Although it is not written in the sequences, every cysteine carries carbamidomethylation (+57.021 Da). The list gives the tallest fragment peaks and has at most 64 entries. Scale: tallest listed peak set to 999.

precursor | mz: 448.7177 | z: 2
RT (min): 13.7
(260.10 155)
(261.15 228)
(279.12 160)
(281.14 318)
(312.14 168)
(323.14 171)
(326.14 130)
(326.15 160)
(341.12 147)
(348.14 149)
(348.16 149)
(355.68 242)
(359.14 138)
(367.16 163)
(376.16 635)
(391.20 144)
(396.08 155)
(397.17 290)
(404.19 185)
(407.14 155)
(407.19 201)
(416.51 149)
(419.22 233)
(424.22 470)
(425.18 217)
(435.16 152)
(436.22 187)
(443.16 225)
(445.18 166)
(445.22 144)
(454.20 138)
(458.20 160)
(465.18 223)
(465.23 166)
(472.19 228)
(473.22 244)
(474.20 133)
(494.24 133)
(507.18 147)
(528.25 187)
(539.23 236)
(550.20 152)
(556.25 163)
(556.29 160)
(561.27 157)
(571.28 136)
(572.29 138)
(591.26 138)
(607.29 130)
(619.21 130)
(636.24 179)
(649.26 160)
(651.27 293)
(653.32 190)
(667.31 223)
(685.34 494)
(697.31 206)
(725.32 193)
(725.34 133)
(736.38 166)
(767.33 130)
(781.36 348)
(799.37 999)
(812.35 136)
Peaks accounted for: y3+ +GGK = 261.15, y4+ +Y = 424.22, y5+ +F = 571.28, y6+ +N = 685.34, y7+ +N = 799.37, b3+ +PNN = 326.14, b4+ +F = 473.22, y4-NH3+ = 407.19, a4+ = 445.22, internal NNF = 376.16, internal NNFY = 539.23
What it could be: {"PNNFYGGK": "98%"}
Calculated mass: 895.4188 Da; Mass error: +2.3 ppm; Protein match: Porin (SAMN05444388_101124, A0A1M5FVJ1); Protein positions: 464-471; Measured neutral mass: 895.421 Da

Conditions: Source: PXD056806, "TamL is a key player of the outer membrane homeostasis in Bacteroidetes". The biological source of the sample is Flavobacterium johnsoniae. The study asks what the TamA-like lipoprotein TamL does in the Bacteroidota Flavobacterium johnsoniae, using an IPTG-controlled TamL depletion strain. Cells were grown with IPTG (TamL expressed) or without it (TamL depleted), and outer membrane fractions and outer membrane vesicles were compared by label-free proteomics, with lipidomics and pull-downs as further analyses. Proteolytic enzyme: trypsin. Data acquired on timsTOF Pro.